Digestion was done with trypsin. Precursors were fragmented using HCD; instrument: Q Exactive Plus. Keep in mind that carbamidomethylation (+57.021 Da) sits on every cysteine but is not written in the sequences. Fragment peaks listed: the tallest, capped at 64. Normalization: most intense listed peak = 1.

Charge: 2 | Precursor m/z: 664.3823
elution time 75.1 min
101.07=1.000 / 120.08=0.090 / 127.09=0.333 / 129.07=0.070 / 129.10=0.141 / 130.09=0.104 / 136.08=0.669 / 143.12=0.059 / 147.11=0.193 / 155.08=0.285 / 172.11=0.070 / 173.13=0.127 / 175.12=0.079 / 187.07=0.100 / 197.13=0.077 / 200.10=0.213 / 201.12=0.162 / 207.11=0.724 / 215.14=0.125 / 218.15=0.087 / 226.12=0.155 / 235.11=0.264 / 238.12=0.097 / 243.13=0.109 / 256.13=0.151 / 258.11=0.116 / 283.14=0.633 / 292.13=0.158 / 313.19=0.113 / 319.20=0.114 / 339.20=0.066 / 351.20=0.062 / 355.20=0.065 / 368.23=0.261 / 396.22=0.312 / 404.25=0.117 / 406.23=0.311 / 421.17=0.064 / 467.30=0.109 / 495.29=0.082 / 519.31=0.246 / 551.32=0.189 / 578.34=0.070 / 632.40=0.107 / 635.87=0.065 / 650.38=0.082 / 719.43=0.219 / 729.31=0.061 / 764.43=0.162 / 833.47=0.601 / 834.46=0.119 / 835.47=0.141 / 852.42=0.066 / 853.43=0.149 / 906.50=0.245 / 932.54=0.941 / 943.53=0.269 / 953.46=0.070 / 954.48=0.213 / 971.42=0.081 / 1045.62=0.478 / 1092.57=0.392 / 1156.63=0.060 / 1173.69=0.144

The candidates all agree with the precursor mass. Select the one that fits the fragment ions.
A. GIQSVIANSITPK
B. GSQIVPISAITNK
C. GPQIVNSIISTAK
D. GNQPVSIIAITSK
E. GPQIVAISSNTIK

It is C, GPQIVNSIISTAK. Ion matches (b and y): 2 for A, 2 for B, 16 for C, 4 for D and 10 for E.

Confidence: very strong
What each peak is: Q immonium = 101.07, a2 = 127.09, y1-H2O = 129.10, y1-NH3 = 130.09, y1 = 147.11, b2 = 155.08, y2-NH3 = 201.12, y2 = 218.15, int PQ = 226.12, b3 = 283.14, y3 = 319.20, int PQI = 339.20, a4 = 368.23, b4 = 396.22, y4 = 406.23, a5 = 467.30, b5 = 495.29, y5 = 519.31, y11-H2O++ = 578.34, y6 = 632.40, y12++ = 635.87, y7 = 719.43, y8 = 833.47, y9 = 932.54, y10 = 1045.62, y11 = 1173.69